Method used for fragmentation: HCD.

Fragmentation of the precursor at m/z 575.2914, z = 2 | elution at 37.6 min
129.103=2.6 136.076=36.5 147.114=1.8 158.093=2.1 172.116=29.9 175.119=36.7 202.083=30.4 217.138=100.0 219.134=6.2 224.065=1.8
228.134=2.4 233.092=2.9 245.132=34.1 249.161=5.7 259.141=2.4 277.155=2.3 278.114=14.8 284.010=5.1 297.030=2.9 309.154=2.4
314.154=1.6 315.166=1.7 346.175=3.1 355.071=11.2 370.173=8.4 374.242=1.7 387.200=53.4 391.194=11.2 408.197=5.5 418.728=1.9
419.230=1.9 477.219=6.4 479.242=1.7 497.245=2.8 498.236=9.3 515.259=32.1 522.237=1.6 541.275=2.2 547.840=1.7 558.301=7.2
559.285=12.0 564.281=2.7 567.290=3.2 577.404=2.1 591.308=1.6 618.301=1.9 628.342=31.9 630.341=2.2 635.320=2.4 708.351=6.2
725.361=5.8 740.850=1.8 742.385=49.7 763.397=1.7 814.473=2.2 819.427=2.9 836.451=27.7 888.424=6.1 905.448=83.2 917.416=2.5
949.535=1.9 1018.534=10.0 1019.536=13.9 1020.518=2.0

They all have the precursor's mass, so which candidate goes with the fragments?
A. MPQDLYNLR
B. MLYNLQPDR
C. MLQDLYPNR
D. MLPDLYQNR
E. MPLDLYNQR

Candidate B: MLYNLQPDR.

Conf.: very high
Peak labels: 136.076 Imm-Y, 158.093 y1-NH3, 175.119 y1, 217.138 a2, 228.134 internal-NL, 245.132 b2, 249.161 internal-LY-CO, 277.155 internal-LY, 278.114 internal-YN, 370.173 y3-NH3, 387.200 y3, 408.197 b3, 497.245 y4-H2O, 498.236 y4-NH3, 515.259 y4, 522.237 b4, 618.301 b5-NH3, 628.342 y5, 635.320 b5, 725.361 y6-NH3, 742.385 y6, 888.424 y7-NH3, 905.448 y7, 1018.534 y8